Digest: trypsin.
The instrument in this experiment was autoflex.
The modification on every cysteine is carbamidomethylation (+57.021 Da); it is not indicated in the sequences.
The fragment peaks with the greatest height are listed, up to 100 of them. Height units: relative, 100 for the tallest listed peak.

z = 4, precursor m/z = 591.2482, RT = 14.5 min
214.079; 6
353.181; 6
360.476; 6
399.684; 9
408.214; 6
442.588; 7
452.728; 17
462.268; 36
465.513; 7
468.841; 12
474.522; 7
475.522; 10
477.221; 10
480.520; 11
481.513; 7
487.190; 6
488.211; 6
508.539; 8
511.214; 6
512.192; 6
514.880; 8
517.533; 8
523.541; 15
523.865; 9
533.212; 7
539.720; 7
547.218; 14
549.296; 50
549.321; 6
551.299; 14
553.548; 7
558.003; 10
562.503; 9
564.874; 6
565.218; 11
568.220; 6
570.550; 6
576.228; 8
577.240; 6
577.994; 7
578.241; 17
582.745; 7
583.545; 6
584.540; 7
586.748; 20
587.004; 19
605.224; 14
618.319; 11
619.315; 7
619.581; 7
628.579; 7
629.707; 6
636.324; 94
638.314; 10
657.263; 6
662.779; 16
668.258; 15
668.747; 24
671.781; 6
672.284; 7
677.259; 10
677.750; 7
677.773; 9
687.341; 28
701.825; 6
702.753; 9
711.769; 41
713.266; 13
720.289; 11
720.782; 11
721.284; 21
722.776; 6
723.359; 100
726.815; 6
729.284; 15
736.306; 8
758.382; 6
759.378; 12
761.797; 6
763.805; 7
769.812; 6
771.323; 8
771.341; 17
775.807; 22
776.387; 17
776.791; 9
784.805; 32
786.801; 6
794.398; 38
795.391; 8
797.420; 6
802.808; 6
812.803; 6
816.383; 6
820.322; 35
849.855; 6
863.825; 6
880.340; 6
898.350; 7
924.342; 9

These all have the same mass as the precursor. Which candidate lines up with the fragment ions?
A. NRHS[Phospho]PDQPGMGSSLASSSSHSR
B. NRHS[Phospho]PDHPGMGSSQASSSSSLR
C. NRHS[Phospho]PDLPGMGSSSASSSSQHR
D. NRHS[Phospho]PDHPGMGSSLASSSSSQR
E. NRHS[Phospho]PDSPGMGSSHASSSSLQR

B (NRHS[Phospho]PDHPGMGSSQASSSSSLR). Matched b and y fragment ions: 1 for A, 17 for B, 2 for C, 6 for D and 1 for E.

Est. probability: 0.99
Ions assigned: 462.27 -> y4 | 549.30 -> y5 | 636.32 -> y6 | 723.36 -> y7 | 794.40 -> y8 | 408.21 -> b3 | 924.34 -> b7 | 539.72 -> b9 2+ | 605.22 -> b10 2+ | 677.26 -> b12 2+ | 720.78 -> b13 2+ | 784.81 -> b14 2+ | 523.54 -> b14 3+ | 820.32 -> b15 2+ | 547.22 -> b15 3+ | 863.83 -> b16 2+ | 576.23 -> b16 3+ | 618.32 -> y6-H2O | 353.18 -> y7-H2O 2+ | 776.39 -> y8-H2O | 452.73 -> y9-H2O 2+ | 668.26 -> b12-H2O 2+ | 668.75 -> b12-NH3 2+ | 671.78 -> b13-H3PO4 2+ | 711.77 -> b13-H2O 2+ | 775.81 -> b14-H2O 2+ | 771.34 -> b15-H3PO4 2+ | 898.35 -> b17-H2O 2+ | 586.75 -> precursor-H2O 4+ | 587.00 -> precursor-NH3 4+ | 672.28 -> b13-H3PO4 2+ iso1